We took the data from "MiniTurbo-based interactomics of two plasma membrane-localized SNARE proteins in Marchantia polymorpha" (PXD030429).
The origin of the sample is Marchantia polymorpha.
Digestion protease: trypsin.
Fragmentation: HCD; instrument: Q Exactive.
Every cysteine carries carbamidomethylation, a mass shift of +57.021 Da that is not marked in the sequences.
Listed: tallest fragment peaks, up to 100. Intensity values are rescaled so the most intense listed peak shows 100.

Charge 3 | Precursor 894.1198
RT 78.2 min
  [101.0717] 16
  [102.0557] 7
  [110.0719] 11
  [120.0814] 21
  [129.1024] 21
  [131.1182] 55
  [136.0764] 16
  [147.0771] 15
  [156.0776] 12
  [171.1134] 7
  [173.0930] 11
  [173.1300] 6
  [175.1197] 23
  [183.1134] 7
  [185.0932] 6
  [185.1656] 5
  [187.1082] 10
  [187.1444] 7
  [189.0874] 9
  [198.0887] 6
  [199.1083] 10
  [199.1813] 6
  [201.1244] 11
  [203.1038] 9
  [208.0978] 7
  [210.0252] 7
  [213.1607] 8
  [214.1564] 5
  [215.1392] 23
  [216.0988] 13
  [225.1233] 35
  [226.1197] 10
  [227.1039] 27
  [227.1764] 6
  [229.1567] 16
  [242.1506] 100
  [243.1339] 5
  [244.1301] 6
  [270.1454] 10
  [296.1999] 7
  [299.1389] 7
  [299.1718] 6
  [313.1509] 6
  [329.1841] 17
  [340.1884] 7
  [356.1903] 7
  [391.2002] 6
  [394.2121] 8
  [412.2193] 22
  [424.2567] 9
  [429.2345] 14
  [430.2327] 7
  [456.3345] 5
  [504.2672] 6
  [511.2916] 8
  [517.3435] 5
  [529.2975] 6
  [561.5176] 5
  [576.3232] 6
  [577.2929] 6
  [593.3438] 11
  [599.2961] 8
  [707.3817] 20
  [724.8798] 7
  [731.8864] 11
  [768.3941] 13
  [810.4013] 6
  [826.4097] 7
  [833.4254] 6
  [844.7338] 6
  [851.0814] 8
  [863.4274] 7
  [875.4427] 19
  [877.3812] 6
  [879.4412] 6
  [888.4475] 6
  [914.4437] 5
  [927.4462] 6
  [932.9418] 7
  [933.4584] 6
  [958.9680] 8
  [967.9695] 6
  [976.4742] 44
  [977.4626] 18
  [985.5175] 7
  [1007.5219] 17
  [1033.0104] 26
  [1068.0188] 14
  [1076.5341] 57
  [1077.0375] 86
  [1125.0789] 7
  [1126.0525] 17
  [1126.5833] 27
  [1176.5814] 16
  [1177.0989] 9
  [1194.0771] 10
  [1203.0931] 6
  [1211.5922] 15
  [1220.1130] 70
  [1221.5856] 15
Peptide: LQSTVSISDVDSVLNDKGDFQKER
Match probability: 99%
Molecular formula: C113H186N32O43
Intensity explained: 58%
Cleavages seen: 14 of 23
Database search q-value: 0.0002
Fragment ions: b2 (242.15); y19++ 13C (1077.04); y22++ (1220.11); y19++ (1076.53); y17++ (976.47); b2-NH3 (225.12); y18++ (1033.01); y1 (175.12); b4-H2O (412.22); Imm-F (120.08); y5 (707.38); y15++ (875.44); b3 (329.18); y8 (1007.52); y20++ (1126.05); Imm-Q (101.07); y21++ (1176.58); y22-NH3++ (1211.59); y19-NH3++ (1068.02); y13++ (768.39); int(QS) (216.10); int(TV) (201.12); int(VS) (187.11); int(ST) (189.09); b5-H2O (511.29); int(VL) (213.16); b6-NH3 (599.30); y16++ (932.94); int(TV-H2O) (183.11); y12++ (724.88); b4 (430.23); Imm-E (102.06); y7 (879.44); b5 (529.30); int(DK) (244.13); y8++ (504.27); y17-NH3++ (967.97); int(TV-CO) (173.13); int(QS-H2O) (198.09); prec-NH3+++ (888.45); b9-NH3 (914.44); a2 (214.16); int(VL-CO) (185.17)